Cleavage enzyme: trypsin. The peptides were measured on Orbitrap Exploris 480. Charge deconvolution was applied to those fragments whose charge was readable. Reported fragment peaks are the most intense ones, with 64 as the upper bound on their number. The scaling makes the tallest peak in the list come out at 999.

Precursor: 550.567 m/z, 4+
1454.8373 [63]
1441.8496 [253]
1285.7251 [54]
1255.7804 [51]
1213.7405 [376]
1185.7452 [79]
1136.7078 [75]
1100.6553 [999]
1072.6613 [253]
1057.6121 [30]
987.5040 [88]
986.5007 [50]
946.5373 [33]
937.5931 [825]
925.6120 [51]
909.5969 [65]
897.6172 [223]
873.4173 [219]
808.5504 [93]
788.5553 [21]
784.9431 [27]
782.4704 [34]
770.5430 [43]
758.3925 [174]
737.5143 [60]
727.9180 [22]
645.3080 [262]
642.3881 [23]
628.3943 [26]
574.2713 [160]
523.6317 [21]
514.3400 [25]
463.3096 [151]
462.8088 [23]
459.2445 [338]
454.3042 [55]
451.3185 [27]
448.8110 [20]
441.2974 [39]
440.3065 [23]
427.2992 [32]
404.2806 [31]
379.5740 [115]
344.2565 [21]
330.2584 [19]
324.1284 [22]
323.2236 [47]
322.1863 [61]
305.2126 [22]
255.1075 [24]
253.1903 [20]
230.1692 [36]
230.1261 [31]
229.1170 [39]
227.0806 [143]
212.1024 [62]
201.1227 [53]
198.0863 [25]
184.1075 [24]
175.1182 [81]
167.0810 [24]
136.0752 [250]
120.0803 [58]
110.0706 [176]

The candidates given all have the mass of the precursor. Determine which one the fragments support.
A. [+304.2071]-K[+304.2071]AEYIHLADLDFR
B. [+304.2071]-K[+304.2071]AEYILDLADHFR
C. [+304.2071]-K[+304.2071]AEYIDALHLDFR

B - [+304.2071]-K[+304.2071]AEYILDLADHFR. b and y ions matched in the spectrum: 8 for A, 15 for B and 8 for C.

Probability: 99%
Matched peaks:
immonium H	110.0706
immonium F	120.0803
immonium Y	136.0752
y1	175.1182
internal LD-CO	201.1227
internal LD	229.1170
y3++	230.1261
tag ion	305.2126
y2	322.1863
internal ADH	324.1284
y3	459.2445
y4	574.2713
y5	645.3080
b1	737.5143
y6	758.3925
b2	808.5504
y7	873.4173
a3	909.5969
b3	937.5931
y8	986.5007
a4	1072.6613
b4	1100.6553
a5	1185.7452
b5	1213.7405
b7	1441.8496